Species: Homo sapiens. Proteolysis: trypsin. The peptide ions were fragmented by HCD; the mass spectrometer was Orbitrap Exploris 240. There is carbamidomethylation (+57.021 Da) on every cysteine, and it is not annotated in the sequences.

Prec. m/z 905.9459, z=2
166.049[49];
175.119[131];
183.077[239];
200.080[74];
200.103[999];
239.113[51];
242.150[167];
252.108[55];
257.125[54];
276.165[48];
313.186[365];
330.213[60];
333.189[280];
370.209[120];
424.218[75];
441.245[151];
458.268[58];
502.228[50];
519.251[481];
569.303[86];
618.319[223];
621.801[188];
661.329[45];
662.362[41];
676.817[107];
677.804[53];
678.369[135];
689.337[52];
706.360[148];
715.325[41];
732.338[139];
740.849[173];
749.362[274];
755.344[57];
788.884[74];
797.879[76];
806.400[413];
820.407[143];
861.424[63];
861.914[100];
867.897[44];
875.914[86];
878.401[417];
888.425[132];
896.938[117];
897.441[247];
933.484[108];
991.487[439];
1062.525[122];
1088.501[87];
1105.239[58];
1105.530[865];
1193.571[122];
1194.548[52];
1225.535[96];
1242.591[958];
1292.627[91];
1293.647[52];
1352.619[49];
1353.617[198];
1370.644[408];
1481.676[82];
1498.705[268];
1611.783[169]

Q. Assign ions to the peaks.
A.
  175.12 y1
  276.17 y2
  333.19 y3
  519.25 y5
  618.32 y6
  749.36 y7
  878.40 y8
  991.49 y9
  1105.53 y10
  1242.59 y11
  621.80 y11^2+
  1370.64 y12
  1498.71 y13
  1611.78 y14
  806.40 y14^2+
  200.10 b2
  313.19 b3
  441.25 b4
  569.30 b5
  706.36 b6
  820.41 b7
  933.48 b8
  1062.53 b9
  1193.57 b10
  1292.63 b11
  502.23 y5-17
  732.34 y7-17
  1088.50 y10-17
  1352.62 y12-18
  1353.62 y12-17
  676.82 y12-18^2+
  1481.68 y13-17
  740.85 y13-18^2+
  797.88 y14-17^2+
  861.42 y15-18^2+
  861.91 y15-17^2+
  183.08 b2-17
  424.22 b4-17
  689.34 b6-17
  678.37 a6
  896.94 prec-18^2+
  897.44 prec-17^2+
  242.15 int QL
  252.11 int HN
  257.13 int QQ
  370.21 int QLQ

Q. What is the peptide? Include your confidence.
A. {"AQLQQHNLEMVGEGTR": "99%"}

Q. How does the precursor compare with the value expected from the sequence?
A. -1.1 ppm, based on a calculated m/z of 905.9469.

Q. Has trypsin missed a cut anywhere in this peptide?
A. None.

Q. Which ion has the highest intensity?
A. The peak at m/z 200.103 comes from b2, that is, the first 2 residues (AQ), charge 1+.

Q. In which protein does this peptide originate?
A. Upstream stimulatory factor 2 (USF2, Q15853), residues 330 to 345.